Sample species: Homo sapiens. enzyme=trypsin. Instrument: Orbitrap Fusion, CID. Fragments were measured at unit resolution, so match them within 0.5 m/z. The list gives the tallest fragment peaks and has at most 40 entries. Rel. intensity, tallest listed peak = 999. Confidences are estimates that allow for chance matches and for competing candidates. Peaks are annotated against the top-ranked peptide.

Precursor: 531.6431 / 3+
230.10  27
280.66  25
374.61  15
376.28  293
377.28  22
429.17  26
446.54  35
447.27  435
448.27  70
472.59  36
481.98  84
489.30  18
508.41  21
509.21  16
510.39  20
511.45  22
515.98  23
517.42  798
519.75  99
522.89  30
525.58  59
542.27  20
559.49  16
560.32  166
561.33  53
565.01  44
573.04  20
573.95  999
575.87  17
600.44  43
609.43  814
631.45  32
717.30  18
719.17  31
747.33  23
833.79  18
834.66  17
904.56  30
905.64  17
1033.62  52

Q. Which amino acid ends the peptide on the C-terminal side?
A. Lysine (K)

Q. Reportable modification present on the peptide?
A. Yes, it is modified: a TMT 6/10/11-plex tag on the N-terminus and a TMT 6/10/11-plex tag on K11.

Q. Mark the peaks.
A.
* 376.28 = y1
* 447.27 = y2
* 280.66 = y3 2+
* 631.45 = y4
* 747.33 = b5
* 481.98 = b7 2+
* 1033.62 = b8
* 517.42 = b8 2+
* 573.95 = b9 2+
* 609.43 = b10 2+
* 508.41 = b8-H2O 2+
* 565.01 = b9-H2O 2+
* 600.44 = b10-H2O 2+
* 560.32 = y3 or y9 2+
* 525.58 = p-H2O 3+
* 377.28 = y1 iso1
* 448.27 = y2 iso1

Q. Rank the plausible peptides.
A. [TMT6plex]-LMDGTSQALAK[TMT6plex]
ID confidence: 0.99
Not ruled out: n/a

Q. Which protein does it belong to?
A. Wings apart-like protein homolog (WAPL, Q7Z5K2), residues 314 to 324.